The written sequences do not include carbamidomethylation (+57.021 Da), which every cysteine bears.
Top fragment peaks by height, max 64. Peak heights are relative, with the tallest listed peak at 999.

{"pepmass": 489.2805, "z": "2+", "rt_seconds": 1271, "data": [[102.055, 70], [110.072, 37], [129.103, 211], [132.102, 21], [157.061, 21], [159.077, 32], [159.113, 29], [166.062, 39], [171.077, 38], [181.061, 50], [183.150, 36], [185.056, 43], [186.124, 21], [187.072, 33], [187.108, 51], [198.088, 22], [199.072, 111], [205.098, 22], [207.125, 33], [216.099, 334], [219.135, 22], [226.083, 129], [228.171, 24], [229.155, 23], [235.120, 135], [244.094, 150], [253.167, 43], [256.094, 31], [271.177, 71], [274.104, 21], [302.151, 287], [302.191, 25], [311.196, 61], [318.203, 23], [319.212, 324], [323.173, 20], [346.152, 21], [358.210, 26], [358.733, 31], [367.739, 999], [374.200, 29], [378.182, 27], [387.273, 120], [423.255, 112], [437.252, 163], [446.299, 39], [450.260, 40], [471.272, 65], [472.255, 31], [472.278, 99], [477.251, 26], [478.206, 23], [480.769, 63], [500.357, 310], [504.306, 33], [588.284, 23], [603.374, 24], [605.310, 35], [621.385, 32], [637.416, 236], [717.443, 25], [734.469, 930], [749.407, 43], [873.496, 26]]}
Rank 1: NEPHIRVL
Confidence: very high
Modifications: none; Chemical formula: C43H72N14O12; Theoretical neutral mass: 976.5454 Da; Error: +1.1 ppm; Share of listed intensity explained: 66%; Bonds covered: 6 of 7; Species: Homo sapiens; Measured neutral mass: 976.546 Da; Peptide ends: one end was not made by the enzyme; Residues whose order the peaks leave open: N1-E2
Annotated peaks: y1 (132.102), y3 (387.273), y4 (500.357), y5 (637.416), y5^2 (319.212), y6 (734.469), y6^2 (367.739), b2 (244.094), b4 (478.206), b6^2 (374.200), y6-NH3 (717.443), y7-H2O^2 (423.255), b2-H2O (226.083), a2 (216.099), precursor-NH3^2 (480.769), internal-PH-CO (207.125), internal-PH (235.120), internal-EPHI (477.251), internal-PHIR (504.306), internal-PHIRV (603.374), E immonium (102.055), H immonium (110.072)

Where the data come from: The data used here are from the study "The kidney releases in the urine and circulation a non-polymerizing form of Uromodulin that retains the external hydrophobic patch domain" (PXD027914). Taxon: Homo sapiens. The sample: method: Orbitrap Fusion Lumos, chymotrypsin digest, EThcD. Protease used: chymotrypsin. Method used for fragmentation: HCD.